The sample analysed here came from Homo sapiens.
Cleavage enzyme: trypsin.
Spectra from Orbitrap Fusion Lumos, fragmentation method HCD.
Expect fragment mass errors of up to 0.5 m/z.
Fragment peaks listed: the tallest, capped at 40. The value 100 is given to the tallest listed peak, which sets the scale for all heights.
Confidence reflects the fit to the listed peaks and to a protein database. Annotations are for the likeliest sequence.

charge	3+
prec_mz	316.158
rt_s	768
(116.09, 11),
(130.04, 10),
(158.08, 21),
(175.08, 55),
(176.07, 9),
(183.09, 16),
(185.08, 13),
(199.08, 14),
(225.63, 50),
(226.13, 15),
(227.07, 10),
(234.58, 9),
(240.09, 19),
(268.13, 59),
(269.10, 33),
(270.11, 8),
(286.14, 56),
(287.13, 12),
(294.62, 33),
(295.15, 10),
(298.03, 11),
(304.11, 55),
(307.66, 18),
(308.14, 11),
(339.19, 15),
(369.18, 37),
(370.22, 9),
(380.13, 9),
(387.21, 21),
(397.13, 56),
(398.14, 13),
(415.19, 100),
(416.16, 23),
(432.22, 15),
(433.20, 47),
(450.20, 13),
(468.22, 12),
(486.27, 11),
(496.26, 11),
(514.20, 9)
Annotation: 175.08 = y1, 304.11 = y2, 433.20 = y3, 286.14 = b2, 415.19 = b3, 514.20 = b4, 158.08 = y1-NH3, 268.13 = b2-H2O, 397.13 = b3-H2O, 496.26 = b4-H2O
Ranking:
1) EREVEER (prob. 0.99)
Calculated mass: 945.4516 Da | Explained intensity: 49% | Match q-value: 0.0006 | Order not shown by the fragments: E1-R2